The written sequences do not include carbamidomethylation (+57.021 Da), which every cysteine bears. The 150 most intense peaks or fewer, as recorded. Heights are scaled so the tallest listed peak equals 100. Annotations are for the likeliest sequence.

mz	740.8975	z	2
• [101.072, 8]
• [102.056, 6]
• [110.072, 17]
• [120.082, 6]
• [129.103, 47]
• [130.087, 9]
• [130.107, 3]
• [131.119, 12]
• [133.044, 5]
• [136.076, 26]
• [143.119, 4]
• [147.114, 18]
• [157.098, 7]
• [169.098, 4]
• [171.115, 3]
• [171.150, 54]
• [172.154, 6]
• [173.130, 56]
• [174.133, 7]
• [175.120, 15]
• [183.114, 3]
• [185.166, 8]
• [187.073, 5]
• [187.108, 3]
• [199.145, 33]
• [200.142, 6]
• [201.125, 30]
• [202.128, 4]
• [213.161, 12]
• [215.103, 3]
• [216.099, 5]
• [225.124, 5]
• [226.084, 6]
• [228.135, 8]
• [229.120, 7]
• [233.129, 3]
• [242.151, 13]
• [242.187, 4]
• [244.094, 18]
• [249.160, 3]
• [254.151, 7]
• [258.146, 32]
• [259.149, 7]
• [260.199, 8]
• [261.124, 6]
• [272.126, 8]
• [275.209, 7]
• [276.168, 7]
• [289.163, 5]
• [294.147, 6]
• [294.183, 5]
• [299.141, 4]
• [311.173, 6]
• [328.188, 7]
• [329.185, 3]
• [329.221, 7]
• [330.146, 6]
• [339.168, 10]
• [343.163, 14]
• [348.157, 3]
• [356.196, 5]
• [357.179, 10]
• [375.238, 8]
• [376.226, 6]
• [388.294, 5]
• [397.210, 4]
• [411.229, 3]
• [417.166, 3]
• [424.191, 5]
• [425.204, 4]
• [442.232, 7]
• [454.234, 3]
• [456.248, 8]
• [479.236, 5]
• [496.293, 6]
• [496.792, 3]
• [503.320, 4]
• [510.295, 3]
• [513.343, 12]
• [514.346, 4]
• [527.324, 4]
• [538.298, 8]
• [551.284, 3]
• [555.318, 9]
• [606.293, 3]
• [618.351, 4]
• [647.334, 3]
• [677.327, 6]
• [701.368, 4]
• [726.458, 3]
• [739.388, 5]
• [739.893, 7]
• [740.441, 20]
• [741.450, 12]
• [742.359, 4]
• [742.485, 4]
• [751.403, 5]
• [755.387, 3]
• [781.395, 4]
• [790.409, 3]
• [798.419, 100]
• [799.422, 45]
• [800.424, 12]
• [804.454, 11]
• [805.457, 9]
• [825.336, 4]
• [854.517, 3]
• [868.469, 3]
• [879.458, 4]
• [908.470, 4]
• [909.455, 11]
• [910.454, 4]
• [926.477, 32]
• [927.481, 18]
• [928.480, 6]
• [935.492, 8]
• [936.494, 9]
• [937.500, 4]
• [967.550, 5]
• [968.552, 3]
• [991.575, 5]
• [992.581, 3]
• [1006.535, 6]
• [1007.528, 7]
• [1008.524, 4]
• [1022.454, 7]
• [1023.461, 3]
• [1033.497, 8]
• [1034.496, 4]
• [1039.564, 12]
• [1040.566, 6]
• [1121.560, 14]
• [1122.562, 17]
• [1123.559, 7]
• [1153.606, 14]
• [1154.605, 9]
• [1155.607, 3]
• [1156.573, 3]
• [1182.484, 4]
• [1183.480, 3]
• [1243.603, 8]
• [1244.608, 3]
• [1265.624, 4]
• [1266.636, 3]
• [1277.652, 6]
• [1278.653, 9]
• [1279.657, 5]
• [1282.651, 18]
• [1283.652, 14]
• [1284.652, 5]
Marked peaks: 101.07 imm Q | 102.06 imm E | 136.08 imm Y | 171.15 a2+ | 172.15 a2+ isotope | 175.12 y1+ | 199.15 b2+ | 276.17 y2+ | 328.19 b3+ | 339.17 int ENL-H2O | 343.16 int VEN | 356.20 int NLQ | 357.18 int ENL | 375.24 y3+ | 424.19 int PYY | 425.20 b4-NH3+ | 442.23 b4+ | 456.25 int VENL | 527.32 a5+ | 538.30 y4+ | 555.32 b5+ | 701.37 y5+ | 781.40 y6-NH3+ | 798.42 y6+ | 799.42 y6+ isotope | 800.42 y6+ 2nd isotope | 908.47 y7-H2O+ | 909.46 y7-NH3+ | 910.45 y7-NH3+ isotope | 926.48 y7+ | 927.48 y7+ isotope | 928.48 y7+ 2nd isotope | 1039.56 y8+ | 1040.57 y8+ isotope | 1153.61 y9+ | 1154.61 y9+ isotope | 1155.61 y9+ 2nd isotope | 1265.62 y10-NH3+ | 1266.64 y10-NH3+ isotope | 1282.65 y10+ | 1283.65 y10+ isotope | 1284.65 y10+ 2nd isotope
Suggested sequence: VVENLQPYYVTR, 0.99
Mods: none
Chemical formula: C68H105N17O20
Precursor error: +5.6 ppm
Backbone bonds with an ion: 10 of 11
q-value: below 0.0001
Protein: Rab proteins geranylgeranyltransferase component A (MRS6, O93831)
Precursor neutral mass: 1479.780 Da
Residues whose order the peaks leave open: none
Likely interfering peptide: SLGVDAMSVDDLKK (2+, m/z 739.39): 147.11 y1+ | 201.13 b2+ | 258.15 b3+ | 275.21 y2+ | 388.29 y3+ | 503.32 y4+ | 618.35 y5+ | 804.45 y7+ | 935.49 y8+ | 1006.54 y9+ | 1121.56 y10+ | 1277.65 y12+

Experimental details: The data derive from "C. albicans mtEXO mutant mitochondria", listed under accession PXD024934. Sampled organism(s): Candida albicans. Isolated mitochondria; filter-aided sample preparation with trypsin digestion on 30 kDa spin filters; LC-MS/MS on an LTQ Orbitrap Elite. Proteins were proteolysed with trypsin. Setup: LTQ Orbitrap Elite, HCD.